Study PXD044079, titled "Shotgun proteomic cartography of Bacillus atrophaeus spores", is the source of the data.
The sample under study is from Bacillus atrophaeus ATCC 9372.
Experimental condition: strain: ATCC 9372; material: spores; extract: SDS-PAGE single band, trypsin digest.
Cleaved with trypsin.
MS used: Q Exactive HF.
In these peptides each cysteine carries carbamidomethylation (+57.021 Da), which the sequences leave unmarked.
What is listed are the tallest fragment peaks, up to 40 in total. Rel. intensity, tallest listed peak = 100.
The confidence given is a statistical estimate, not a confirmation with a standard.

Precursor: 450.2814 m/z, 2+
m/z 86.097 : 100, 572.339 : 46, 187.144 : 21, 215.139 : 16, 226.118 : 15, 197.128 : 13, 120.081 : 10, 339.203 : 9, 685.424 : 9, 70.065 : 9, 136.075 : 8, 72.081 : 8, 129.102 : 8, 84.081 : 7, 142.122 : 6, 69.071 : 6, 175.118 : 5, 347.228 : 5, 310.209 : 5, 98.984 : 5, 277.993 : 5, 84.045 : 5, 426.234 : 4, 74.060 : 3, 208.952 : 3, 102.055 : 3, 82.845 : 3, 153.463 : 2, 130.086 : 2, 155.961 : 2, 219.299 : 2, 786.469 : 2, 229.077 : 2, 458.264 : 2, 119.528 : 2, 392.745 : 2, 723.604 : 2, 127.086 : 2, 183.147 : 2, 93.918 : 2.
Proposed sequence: ITIPQISK
Estimated confidence: high, 99%
Next best: -
Elemental formula: C41H74N10O12; Calculated mass: 898.5488 Da; Error: -0.6 ppm; Explained intensity: 77%; Backbone bonds with an ion: 4 of 7; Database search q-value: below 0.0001; Protein match: Spore cortex lytic enzyme (BATR1942_00375, A0ABN3Z4V8); Position in protein: 90-97; Taxon: Bacillus atrophaeus; Neutral mass: 898.548 Da; Order taken from the database: P4-Q5, I6-K8
Matched peaks: 70.065 is P immonium; 74.060 is T immonium; 84.045 is Q-17 immonium; 84.081 is K-17 immonium; 86.097 is L/I immonium; 129.102 is y1-18; 130.086 is y1-17; 187.144 is a2; 197.128 is b2-18; 215.139 is b2; 226.118 is int. PQ; 310.209 is b3-18; 339.203 is int. IPQ; 347.228 is y3; 426.234 is int. PQIS; 458.264 is y4-17; 572.339 is y5; 685.424 is y6; 786.469 is y7